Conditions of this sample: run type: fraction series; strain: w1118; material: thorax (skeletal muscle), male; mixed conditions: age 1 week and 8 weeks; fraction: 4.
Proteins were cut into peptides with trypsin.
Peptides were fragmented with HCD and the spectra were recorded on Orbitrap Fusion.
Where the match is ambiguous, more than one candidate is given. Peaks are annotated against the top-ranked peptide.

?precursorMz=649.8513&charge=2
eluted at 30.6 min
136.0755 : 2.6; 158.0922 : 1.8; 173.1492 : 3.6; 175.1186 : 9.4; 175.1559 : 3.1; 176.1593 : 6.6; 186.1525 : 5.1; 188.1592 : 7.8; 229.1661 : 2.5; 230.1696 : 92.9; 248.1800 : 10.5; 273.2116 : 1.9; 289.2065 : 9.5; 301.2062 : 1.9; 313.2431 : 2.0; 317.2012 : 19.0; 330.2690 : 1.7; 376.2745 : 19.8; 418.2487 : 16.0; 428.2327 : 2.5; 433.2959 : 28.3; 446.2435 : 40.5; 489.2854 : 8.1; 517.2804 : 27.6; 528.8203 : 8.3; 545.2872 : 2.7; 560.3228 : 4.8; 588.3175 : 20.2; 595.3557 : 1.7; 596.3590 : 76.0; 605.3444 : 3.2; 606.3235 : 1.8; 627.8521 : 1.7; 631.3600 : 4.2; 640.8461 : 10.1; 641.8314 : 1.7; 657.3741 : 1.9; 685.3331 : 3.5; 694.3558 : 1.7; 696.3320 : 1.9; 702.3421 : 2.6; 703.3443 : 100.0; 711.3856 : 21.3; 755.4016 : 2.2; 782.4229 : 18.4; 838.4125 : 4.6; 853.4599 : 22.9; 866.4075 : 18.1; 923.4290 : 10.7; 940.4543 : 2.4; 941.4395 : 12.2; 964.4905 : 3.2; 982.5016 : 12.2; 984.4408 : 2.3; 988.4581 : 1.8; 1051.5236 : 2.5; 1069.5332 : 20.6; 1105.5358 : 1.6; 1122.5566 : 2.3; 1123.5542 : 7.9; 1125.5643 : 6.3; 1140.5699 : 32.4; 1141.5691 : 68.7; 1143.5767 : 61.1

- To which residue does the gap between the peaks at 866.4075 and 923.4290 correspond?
  The peaks are 57.0215 apart, matching glycine (G) with residue mass 57.0215.

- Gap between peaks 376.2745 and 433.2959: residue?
  The gap comes to 57.0214. The residue that fits is glycine (G), residue mass 57.0215.

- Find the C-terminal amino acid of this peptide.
  K, lysine.

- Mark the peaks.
  136.0755: imm(Y) | 230.1696: whole tag | 289.2065: a_1 | 317.2012: b_1 | 376.2745: y_1 | 418.2487: a_2 | 428.2327: b_2-H2O | 433.2959: y_2 | 446.2435: b_2 | 489.2854: a_3 | 517.2804: b_3 | 560.3228: a_4 | 588.3175: b_4 | 596.3590: y_3 | 640.8461: prec-H2O²⁺ | 685.3331: b_5-H2O | 694.3558: y_4-NH3 | 703.3443: b_5 | 711.3856: y_4 | 782.4229: y_5 | 838.4125: a_6 | 853.4599: y_6 | 866.4075: b_6 | 923.4290: b_7 | 964.4905: y_7-H2O | 982.5016: y_7

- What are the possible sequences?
  (tmt)-SEAADYGK(tmt), 0.99